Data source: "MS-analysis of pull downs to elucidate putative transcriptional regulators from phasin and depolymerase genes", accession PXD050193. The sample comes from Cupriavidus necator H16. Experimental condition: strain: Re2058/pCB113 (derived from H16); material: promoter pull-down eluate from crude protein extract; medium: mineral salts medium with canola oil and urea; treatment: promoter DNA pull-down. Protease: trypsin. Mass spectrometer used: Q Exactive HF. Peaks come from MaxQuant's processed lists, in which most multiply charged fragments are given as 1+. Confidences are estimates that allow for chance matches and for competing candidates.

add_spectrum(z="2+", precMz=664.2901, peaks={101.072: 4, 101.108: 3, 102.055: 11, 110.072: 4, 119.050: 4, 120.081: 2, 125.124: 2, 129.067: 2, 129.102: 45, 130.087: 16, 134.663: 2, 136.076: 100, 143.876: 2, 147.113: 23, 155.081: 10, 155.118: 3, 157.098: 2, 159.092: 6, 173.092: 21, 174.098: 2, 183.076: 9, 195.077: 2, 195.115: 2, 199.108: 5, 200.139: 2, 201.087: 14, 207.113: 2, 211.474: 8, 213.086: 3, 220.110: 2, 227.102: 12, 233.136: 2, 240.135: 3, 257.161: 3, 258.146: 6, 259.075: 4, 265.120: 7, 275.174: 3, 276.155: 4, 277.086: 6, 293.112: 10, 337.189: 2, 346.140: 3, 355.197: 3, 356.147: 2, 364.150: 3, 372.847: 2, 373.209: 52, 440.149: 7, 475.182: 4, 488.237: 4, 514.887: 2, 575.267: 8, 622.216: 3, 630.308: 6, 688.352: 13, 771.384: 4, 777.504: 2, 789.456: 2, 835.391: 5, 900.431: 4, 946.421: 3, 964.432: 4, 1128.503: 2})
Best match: EAYEM[Oxidation]LSDPEK 99%
Modifications: oxidation on M5; Precursor mass error: +0.5 ppm; Intensity explained: 82%; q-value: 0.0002; Neutral mass: 1326.566 Da; Stretches of unproven order: E1-A2
Annotation:
- 101.11: immonium K
- 102.06: a1
- 129.10: y1-H2O
- 130.09: y1-NH3
- 136.08: immonium Y
- 147.11: y1
- 173.09: a2
- 174.10: a2 isotope
- 183.08: b2-H2O
- 199.11: PE-CO internal
- 201.09: b2
- 213.09: DP internal
- 227.10: PE internal
- 258.15: y2-H2O
- 259.08: EM[Oxidation]-H2O internal
- 265.12: YE-CO internal
- 276.16: y2
- 277.09: EM[Oxidation] internal
- 293.11: YE internal
- 346.14: b3-H2O
- 355.20: y3-H2O
- 364.15: b3
- 373.21: y3
- 440.15: YEM[Oxidation] internal
- 475.18: b4-H2O
- 488.24: y4
- 575.27: y5
- 622.22: b5-H2O
- 688.35: y6
- 771.38: y7-CH4SO
- 835.39: y7
- 900.43: y8-CH4SO
- 946.42: y8-H2O
- 964.43: y8